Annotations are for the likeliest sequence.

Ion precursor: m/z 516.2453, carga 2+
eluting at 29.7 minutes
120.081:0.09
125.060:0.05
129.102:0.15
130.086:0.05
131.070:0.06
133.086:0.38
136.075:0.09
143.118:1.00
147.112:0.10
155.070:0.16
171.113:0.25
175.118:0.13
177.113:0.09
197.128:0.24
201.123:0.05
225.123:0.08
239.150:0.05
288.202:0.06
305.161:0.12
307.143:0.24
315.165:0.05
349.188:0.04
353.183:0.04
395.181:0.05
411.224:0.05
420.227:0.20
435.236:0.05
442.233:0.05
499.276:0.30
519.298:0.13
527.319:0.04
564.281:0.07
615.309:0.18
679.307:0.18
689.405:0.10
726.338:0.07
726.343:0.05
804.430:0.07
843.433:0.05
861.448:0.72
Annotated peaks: 175.118 (y(1)), 197.128 (a(2)), 225.123 (b(2)), 288.202 (y(2)), 353.183 (b(3)), 395.181 (y(6)-H2O^2), 435.236 (y(3)), 564.281 (y(4)), 615.309 (y(5)-CH4SO), 679.307 (y(5))
Candidate: [-17.0265]-QLQDEM[+15.9949]LR 0.99
Precursor mass error: +0.7 ppm
Share of listed intensity explained: 18%
Cleavages seen: 6 of 7
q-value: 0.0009
From protein: Prelamin-A/C (LMNA, P02545)
Residues: 182-189
Neutral mass: 1030.476 Da
Residues the ladder does not order: Q1-L2

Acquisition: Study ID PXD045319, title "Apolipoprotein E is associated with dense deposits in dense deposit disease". Organism of origin: Homo sapiens. Sample details: material: laser-microdissected glomeruli (FFPE kidney biopsy). Digestion: trypsin.